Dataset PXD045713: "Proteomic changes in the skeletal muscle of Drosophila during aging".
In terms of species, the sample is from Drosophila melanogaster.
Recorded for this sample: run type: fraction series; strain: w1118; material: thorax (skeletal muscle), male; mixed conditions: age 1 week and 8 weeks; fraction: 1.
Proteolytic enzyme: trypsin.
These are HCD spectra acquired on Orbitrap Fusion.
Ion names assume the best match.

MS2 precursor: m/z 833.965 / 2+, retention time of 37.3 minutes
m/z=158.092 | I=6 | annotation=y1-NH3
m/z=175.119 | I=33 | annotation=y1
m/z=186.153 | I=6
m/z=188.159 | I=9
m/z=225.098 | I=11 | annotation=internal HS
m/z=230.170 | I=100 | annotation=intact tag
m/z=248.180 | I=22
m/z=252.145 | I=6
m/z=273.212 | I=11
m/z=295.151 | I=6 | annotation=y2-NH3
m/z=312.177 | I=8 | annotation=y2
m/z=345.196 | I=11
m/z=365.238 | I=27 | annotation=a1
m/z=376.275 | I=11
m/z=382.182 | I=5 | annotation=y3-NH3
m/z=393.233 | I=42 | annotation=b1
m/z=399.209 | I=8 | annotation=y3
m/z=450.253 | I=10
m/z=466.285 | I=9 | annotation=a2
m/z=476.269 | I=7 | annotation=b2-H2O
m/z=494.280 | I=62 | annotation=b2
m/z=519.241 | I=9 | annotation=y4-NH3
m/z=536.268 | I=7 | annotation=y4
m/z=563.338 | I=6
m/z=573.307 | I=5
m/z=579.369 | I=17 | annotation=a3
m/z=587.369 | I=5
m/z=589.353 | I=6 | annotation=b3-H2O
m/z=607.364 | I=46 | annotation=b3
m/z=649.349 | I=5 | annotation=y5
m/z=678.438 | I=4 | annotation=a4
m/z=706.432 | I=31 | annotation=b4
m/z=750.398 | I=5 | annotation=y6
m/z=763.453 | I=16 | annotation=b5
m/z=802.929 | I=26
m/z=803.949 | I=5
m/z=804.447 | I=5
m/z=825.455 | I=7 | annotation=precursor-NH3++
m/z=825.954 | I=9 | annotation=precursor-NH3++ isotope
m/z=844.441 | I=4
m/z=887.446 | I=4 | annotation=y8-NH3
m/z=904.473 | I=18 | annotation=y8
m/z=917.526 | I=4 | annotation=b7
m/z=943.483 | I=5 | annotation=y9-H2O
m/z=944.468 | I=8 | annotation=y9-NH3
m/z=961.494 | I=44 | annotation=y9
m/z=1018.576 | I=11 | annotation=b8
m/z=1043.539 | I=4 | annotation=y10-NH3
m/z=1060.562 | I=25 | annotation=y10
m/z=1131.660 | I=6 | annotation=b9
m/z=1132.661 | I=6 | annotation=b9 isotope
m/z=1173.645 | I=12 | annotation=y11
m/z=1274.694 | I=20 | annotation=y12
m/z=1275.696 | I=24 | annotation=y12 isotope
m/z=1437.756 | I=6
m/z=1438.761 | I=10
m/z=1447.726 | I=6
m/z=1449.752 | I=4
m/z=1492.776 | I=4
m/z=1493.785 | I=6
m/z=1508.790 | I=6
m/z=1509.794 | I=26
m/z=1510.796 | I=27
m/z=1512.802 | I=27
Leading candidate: (+229.16)-YTIVGPGTIHSHR
Estimated confidence: 99%
Modified residues: a TMT 6/10/11-plex tag on the N-terminus
Matched intensity: 72%
Backbone bonds with an ion: 11 of 12
Precursor neutral mass: 1665.915 Da
Residues whose order the peaks leave open: P6-G7